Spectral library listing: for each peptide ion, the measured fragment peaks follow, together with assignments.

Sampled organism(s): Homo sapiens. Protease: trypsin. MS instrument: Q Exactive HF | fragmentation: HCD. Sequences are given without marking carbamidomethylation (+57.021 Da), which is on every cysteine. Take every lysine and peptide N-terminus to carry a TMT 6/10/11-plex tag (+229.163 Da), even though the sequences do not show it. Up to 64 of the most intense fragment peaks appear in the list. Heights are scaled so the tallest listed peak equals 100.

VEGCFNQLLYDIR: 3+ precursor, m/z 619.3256
116.017 11
120.081 98 imm. F
133.043 8 imm. C(cam)
136.076 18 imm. Y
158.092 8 y(1)-NH3
159.092 10
175.119 32 y(1)
185.092 7
201.123 10 internal-DI-CO
213.087 15
229.118 10 internal-DI
230.170 60 tag ion
230.176 7
262.119 6 internal-FN
271.176 8 y(2)-NH3
288.203 100 y(2)
301.244 9 a(1)
328.114 39
329.238 15 b(1)
343.254 10
376.276 41
388.239 21
392.182 7 internal-LYD
395.781 15
407.711 9
443.230 9
452.323 6
458.281 27 b(2)
459.313 15
472.297 38
487.308 76 a(3)
489.360 20
495.839 27
515.303 24 b(3)
532.330 14
553.354 14
566.293 10 y(4)
569.351 10
584.324 22
588.871 16
604.387 9
624.393 8
645.413 11
647.339 34 a(4)
652.387 15
662.339 7
675.333 54 b(4)
679.378 18 y(5)
680.931 7
699.387 9
716.385 29
717.470 7
758.424 11
792.462 11 y(6)
794.406 8 a(5)
801.473 6
814.414 64
822.400 10 b(5)
829.469 7
836.552 7
885.451 53
921.475 6
929.550 16
936.443 9 b(6)
Probability correct: 99%

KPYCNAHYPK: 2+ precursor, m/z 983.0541
110.072 12 imm. H
110.651 14
118.034 8
124.913 10
132.486 8
138.055 19
142.124 13
142.563 10
151.054 8
163.155 11
173.150 16
176.167 9
179.526 8
209.336 70
222.072 9
225.420 9
230.170 100 tag ion
234.467 8
246.878 10
248.181 13
260.875 10
262.486 10
267.230 8
285.173 8
301.034 8
301.515 9
304.366 11
308.616 9
376.276 31 y(1)
441.672 9
473.329 87 y(2)
491.187 9
559.433 16 a(1)
561.312 10 b(5)²⁺
582.833 12
587.428 32 b(1)
631.676 9
636.393 13 y(3)
651.363 12
652.004 10
811.014 9
838.003 9
878.362 17
906.356 9
1121.615 9 b(5)
1122.626 13 b(5) isotope
1123.540 10
1167.206 10
1192.653 21 b(6)
1648.981 10
Probability correct: 99%

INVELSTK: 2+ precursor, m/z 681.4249
110.072 6
112.112 4
120.081 2
136.076 3
155.126 2
173.150 7
175.119 2
175.156 2
176.160 3
186.124 4 internal-NV-CO
186.153 7
188.160 5
208.593 3
214.119 5 internal-NV
216.155 2
222.157 2
229.167 3
230.170 100 tag ion
230.176 8
248.181 3
248.187 2
301.244 1
313.244 2
315.259 22 a(1)
329.238 2
343.161 5 internal-NVE
343.254 21 b(1)
360.281 1
376.276 19 y(1)
384.296 1
429.302 4 a(2)
457.297 30 b(2)
458.281 2
477.323 12 y(2)
528.371 13 a(3)
556.366 12 b(3)
564.356 19 y(3)
605.351 1
657.413 6 a(4)
672.911 2 precursor-NH3²⁺
677.439 16 y(4)
685.408 32 b(4)
770.498 2 a(5)
788.471 3 y(5)-H2O
798.492 11 b(5)
806.482 12 y(5)
865.475 1
867.513 2 b(6)-H2O
885.524 8 b(6)
905.550 6 y(6)
915.534 2
968.562 2 b(7)-H2O
986.574 1 b(7)
1002.566 2 y(7)-NH3
1004.582 3
1019.593 13 y(7)
1030.560 2
1132.678 4
1186.694 1
1189.710 2
1203.716 6
1204.714 7
1206.724 6
1207.722 19
Probability correct: 99%